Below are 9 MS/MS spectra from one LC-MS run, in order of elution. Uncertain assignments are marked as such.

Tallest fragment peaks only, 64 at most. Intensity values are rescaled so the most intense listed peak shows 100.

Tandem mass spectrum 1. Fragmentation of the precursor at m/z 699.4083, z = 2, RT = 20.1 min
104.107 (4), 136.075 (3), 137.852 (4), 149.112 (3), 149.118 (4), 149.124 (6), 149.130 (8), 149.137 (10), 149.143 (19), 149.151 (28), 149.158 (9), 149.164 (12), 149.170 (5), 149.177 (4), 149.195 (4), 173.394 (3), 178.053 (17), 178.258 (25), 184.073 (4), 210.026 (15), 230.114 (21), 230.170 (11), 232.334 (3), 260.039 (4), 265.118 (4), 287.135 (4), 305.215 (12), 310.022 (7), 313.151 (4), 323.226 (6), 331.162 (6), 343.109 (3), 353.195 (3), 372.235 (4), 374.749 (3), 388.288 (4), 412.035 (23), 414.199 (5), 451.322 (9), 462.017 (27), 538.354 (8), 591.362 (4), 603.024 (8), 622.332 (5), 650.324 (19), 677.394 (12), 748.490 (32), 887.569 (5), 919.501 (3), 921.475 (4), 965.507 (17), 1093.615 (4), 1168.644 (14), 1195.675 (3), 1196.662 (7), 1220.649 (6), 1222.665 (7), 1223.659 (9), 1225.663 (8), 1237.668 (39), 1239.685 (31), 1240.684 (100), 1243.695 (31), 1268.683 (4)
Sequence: TQTYRPLSK[TMTpro]
Conf.: toss-up, 60%
Labelled peaks: 136.08 (imm Y); 230.11 (b2); 305.22 (cleaved tag); 313.15 (b3-H2O); 331.16 (b3); 374.75 (y4++); 451.32 (y1); 538.35 (y2); 622.33 (a5); 650.32 (b5); 748.49 (y4); 887.57 (y5-NH3)

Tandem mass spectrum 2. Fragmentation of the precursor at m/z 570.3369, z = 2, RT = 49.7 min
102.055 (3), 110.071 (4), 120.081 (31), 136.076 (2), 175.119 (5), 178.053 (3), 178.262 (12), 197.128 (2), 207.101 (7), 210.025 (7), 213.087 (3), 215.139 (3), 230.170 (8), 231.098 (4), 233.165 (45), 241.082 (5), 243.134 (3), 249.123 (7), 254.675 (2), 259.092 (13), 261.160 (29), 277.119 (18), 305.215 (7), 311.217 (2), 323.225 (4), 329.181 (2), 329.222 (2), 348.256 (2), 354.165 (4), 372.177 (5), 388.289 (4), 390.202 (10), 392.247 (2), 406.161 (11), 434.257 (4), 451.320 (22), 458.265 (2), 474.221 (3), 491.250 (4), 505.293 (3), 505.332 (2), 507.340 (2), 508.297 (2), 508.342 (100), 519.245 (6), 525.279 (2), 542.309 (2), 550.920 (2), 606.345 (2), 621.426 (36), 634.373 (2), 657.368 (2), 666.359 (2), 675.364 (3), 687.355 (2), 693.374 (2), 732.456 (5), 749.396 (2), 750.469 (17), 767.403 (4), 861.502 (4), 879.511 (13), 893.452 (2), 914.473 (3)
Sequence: LFEELGK[TMTpro]
Conf.: near certain, 98%
Molecular formula: C47[13C]7H87N9[15N]2O15
Stretches of unproven order: L1-F2
Labelled peaks: 102.06 (imm E); 120.08 (imm F); 215.14 (int EL-CO); 231.10 (int EE-CO); 233.17 (a2); 241.08 (int EE-H2O); 243.13 (int EL); 249.12 (int FE-CO); 259.09 (int EE); 261.16 (b2); 277.12 (int FE); 305.22 (cleaved tag); 354.17 (int EEL-H2O); 372.18 (int EEL); 390.20 (b3); 406.16 (int FEE); 451.32 (y1); 491.25 (a4); 508.34 (y2); 519.25 (b4); 621.43 (y3); 732.46 (y4-H2O); 750.47 (y4); 861.50 (y5-H2O); 879.51 (y5)

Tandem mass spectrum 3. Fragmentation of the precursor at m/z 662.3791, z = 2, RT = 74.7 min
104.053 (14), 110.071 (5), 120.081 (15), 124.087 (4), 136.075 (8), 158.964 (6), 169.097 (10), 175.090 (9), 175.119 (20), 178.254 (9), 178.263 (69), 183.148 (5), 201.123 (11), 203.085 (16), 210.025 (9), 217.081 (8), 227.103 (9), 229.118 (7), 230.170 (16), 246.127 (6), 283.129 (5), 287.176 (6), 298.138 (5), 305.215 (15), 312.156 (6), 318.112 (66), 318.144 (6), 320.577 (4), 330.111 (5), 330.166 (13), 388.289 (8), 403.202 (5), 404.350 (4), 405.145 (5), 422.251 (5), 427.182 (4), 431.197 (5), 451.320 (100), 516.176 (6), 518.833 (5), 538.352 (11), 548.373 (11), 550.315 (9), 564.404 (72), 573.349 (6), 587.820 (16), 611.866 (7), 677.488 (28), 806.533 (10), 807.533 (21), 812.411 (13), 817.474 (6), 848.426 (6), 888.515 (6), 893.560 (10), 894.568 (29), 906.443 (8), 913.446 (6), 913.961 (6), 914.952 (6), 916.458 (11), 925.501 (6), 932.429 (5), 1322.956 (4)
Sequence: MADLSELLK[TMTpro]
Conf.: near certain, 99%
Molecular formula: C52[13C]7H103N11[15N]2O18S
Protein: Heme oxygenase 2 (Hmox2, O70252)
Residues: 29-37
Stretches of unproven order: M1-A2
Labelled peaks: 104.05 (imm M); 175.09 (a2); 203.09 (b2); 305.22 (cleaved tag); 312.16 (int LSE-H2O); 318.11 (b3); 330.17 (int LSE); 403.20 (a4); 431.20 (b4); 451.32 (y1); 564.40 (y2); 677.49 (y3); 806.53 (y4); 893.56 (y5)

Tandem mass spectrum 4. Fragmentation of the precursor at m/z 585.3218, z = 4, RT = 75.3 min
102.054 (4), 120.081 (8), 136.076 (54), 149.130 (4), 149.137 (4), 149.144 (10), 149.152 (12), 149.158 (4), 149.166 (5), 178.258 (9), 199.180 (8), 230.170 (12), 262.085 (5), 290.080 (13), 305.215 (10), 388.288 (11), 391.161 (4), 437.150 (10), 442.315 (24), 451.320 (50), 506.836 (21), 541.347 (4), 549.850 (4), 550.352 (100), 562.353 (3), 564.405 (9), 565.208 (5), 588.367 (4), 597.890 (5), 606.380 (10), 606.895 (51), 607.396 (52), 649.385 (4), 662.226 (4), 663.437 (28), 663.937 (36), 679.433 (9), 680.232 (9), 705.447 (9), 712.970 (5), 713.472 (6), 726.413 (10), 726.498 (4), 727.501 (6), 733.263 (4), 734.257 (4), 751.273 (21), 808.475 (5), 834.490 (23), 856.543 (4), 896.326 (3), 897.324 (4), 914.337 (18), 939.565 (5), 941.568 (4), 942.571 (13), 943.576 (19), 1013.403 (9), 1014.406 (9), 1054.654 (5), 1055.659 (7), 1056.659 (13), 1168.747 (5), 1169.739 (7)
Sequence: C[Carbamidomethyl]EFQDAYVLLSEK[TMTpro]K[TMTpro]
Conf.: near certain, 99%
Molecular formula: C93[13C]14H170N20[15N]4O31S
Protein: 60 kDa heat shock protein, mitochondrial (Hspd1, P63038)
Residues: 237-250
Stretches of unproven order: C1-E2
Labelled peaks: 102.05 (imm E); 120.08 (imm F); 136.08 (imm Y); 262.09 (a2); 290.08 (b2); 305.22 (cleaved tag); 391.16 (int FQD); 437.15 (b3); 442.32 (y2++); 451.32 (y1); 506.84 (y3++); 541.35 (y4-H2O++); 550.35 (y4++); 562.35 (int EK[TMTpro]); 565.21 (b4); 597.89 (y5-H2O++); 606.90 (y5++); 607.40 (y5++ 13C); 649.39 (int SEK[TMTpro]); 662.23 (b5-H2O); 663.44 (y6++); 663.94 (y6++ 13C); 680.23 (b5); 712.97 (y7++); 713.47 (y7++ 13C); 733.26 (b6-H2O); 751.27 (b6); 896.33 (b7-H2O); 897.32 (b7-H2O 13C); 914.34 (b7); 1013.40 (b8); 1014.41 (b8 13C)

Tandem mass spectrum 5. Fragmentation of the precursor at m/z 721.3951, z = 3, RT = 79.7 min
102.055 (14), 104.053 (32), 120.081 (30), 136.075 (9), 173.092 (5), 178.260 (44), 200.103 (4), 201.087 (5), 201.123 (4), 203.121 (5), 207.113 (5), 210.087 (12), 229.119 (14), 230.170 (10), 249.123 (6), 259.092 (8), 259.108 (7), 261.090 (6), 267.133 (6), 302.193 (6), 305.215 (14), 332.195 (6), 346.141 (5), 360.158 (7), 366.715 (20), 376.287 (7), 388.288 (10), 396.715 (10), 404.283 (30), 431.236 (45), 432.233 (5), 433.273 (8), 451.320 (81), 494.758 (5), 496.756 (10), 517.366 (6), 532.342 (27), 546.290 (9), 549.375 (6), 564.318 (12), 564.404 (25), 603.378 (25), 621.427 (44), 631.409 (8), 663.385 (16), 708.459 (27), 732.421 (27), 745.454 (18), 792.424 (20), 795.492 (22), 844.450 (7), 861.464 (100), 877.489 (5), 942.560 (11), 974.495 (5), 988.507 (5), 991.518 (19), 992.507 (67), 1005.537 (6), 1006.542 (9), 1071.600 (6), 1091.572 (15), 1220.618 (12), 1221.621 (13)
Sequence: [TMTpro]-VQAEEMVEFSSGLK[TMTpro]
Conf.: near certain, 99%
Molecular formula: C83[13C]14H158N18[15N]4O30S
Protein: ATP synthase F(1) complex subunit alpha, mitochondrial (Atp5f1a, Q03265)
Residues: 90-103
Stretches of unproven order: none
Labelled peaks: 102.06 (imm E); 104.05 (imm M); 120.08 (imm F); 173.09 (int AE-CO); 200.10 (int QA); 201.09 (int AE); 201.12 (int VE-CO); 229.12 (int VE); 259.09 (int EE); 261.09 (int EM); 305.22 (cleaved tag); 360.16 (int EMV); 376.29 (a1); 404.28 (b1); 451.32 (y1); 532.34 (b2); 564.40 (y2); 603.38 (b3); 621.43 (y3); 708.46 (y4); 732.42 (b4); 795.49 (y5); 861.46 (b5); 942.56 (y6); 974.50 (b6-H2O); 992.51 (b6); 1071.60 (y7); 1091.57 (b7); 1220.62 (b8); 1221.62 (b8 13C)

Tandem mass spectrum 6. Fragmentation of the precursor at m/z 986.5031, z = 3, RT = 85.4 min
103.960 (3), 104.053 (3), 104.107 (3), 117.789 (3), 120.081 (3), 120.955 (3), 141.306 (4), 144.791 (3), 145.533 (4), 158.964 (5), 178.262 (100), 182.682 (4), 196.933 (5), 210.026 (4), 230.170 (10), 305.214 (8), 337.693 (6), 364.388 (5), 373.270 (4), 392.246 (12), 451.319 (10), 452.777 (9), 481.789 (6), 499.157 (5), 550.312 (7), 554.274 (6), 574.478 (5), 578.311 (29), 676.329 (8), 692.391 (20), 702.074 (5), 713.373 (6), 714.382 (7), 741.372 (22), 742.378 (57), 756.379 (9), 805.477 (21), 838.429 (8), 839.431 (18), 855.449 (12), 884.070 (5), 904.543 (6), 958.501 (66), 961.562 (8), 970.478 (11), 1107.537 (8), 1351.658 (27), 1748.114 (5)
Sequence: [TMTpro]-SGVSGIVGMEVDGLPFHDVHAEMIR via the M+1 peak
Conf.: very likely, 90%
Molecular formula: C123[13C]7H207N33[15N]2O39S2
Protein: D-glutamate cyclase, mitochondrial (Dglucy, Q8BH86)
Residues: 583-607
Stretches of unproven order: G2-G5, M9-L14, P15-F16, H20-R25
Labelled peaks: 104.05 (imm M); 120.08 (imm F); 305.21 (cleaved tag); 392.25 (b1); 554.27 (y9++); 676.33 (y11++); 692.39 (b5); 756.38 (y6); 805.48 (b6); 838.43 (y7-NH3); 839.43 (y7-NH3 13C); 855.45 (y7); 904.54 (b7); 961.56 (b8); 970.48 (y8); 1107.54 (y9); 1351.66 (y11)

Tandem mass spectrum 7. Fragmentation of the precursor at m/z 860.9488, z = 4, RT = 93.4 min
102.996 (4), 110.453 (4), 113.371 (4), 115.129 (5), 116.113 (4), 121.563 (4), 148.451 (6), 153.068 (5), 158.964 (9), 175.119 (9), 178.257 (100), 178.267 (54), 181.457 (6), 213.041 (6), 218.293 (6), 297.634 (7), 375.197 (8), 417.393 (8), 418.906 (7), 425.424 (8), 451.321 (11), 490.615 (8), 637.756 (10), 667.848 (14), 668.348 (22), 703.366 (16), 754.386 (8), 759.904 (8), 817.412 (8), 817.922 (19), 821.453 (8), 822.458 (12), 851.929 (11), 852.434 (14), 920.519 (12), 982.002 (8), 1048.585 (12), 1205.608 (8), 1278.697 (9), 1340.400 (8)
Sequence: [TMTpro]-RDPLASTSSDALDSLQNSGTAQVFSLVAER via the M+1 peak
Conf.: very likely, 85%
Molecular formula: C139[13C]7H240N40[15N]2O53
Protein: E3 ubiquitin-protein ligase UBR3 (Ubr3, Q5U430)
Residues: 1013-1042
Stretches of unproven order: R1-D10, S14-A21, F24-V27, A28-E29
Labelled peaks: 175.12 (y1); 375.20 (y3); 667.85 (b10++); 668.35 (b10++ 13C); 703.37 (b11++); 759.90 (b12++); 817.41 (b13++); 821.45 (y7); 822.46 (y7 13C); 851.93 (b14-H2O++); 852.43 (b14-NH3++); 920.52 (y8); 1048.59 (y9)

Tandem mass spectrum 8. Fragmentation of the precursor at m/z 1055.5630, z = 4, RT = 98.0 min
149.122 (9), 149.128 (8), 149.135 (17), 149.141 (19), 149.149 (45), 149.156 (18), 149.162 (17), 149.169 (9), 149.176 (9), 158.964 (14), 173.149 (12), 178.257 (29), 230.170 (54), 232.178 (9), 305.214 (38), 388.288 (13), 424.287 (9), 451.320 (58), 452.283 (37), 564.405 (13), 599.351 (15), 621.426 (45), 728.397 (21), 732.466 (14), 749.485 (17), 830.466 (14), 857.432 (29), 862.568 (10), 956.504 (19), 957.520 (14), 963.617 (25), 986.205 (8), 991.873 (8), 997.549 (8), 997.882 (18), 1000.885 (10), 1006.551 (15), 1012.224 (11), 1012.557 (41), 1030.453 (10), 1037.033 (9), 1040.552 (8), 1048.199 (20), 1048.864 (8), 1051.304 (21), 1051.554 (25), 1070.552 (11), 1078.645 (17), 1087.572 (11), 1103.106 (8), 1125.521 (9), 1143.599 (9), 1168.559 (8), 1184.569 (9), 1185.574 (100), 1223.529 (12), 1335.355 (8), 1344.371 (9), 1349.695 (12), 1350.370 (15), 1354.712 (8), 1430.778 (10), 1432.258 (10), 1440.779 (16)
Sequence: [TMTpro]-FFEEVNDPAK[TMTpro]NDALEK[TMTpro]VEDDTLQGLK[TMTpro] with a calcium ion in place of two protons (+37.947 Da); the site is not settled
Conf.: very likely, 90%
Protein: Very long-chain specific acyl-CoA dehydrogenase, mitochondrial (Acadvl, P50544)
Residues: 113-138
Labelled peaks: 305.21 (cleaved tag); 424.29 (a1); 451.32 (y1); 452.28 (b1); 564.41 (y2); 599.35 (b2); 621.43 (y3); 728.40 (b3); 749.49 (y4); 830.47 (int PAK[TMTpro]ND); 857.43 (b4); 862.57 (y5); 956.50 (b5); 963.62 (y6); 1012.22 (y19+++); 1051.30 (parent-NH3++++); 1051.55 (parent-NH3++++ 13C); 1070.55 (b6); 1078.65 (y7); 1103.11 (y14++); 1168.56 (b7-NH3); 1185.57 (b7)

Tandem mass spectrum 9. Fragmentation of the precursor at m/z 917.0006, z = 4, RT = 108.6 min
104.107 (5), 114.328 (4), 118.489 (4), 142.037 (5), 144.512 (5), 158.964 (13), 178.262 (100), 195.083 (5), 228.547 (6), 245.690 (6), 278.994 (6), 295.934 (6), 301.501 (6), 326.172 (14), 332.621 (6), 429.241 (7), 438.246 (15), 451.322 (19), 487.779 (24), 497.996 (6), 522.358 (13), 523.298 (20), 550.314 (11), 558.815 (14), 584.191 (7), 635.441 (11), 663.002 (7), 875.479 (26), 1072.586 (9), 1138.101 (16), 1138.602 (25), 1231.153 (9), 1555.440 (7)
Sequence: [TMTpro]-GSTPLDVAAASVM[Oxidation]DNNELALALREPDLEK[TMTpro] via the M+1 peak
Conf.: toss-up, 55%
Labelled peaks: 451.32 (y1); 550.31 (b3); 875.48 (b6); 1072.59 (y16++)

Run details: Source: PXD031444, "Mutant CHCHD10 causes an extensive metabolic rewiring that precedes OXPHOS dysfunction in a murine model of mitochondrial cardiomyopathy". Organism: Mus musculus. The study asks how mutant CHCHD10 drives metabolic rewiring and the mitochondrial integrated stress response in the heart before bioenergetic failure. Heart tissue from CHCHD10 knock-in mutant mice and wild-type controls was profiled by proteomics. Conditions of this sample: material: heart. Protease for the digest: trypsin. The instrument was Orbitrap Fusion Lumos, and the fragmentation method was HCD.